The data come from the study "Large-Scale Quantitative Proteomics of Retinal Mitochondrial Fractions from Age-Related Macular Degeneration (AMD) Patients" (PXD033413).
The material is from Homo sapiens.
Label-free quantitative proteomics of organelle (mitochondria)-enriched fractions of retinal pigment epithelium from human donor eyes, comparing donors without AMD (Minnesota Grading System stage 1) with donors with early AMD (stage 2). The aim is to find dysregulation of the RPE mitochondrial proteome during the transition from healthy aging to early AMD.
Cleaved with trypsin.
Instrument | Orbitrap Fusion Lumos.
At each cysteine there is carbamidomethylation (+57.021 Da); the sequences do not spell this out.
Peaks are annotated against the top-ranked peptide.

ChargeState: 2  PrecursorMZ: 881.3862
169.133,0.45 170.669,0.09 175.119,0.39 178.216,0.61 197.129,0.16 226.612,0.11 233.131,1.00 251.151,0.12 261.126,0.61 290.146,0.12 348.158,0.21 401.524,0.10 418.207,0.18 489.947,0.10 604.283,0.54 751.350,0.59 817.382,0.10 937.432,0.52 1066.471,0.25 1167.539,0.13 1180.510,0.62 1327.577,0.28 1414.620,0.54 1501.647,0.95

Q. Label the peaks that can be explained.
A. 175.119: y1 | 290.146: y2 | 418.207: y3 | 604.283: y4 | 751.350: y5 | 937.432: y6 | 1066.471: y7 | 1180.510: y8 | 1327.577: y9 | 1414.620: y10 | 1501.647: y11 | 261.126: b2 | 348.158: b3 | 197.129: b2-CH4SO | 233.131: a2

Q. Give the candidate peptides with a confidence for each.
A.
- M(ox)LSSFNEWFWQDR (very high)

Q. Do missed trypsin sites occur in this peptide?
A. The peptide contains none.

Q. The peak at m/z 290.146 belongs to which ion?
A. The peak at m/z 290.146 comes from y2, that is, the last 2 residues (DR), charge 1+.

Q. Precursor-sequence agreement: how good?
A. Calculated m/z 881.3881 implies an error of -2.2 ppm.

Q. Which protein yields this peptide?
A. Ceramide synthase 4 (CERS4, Q9HA82), residues 1 to 13.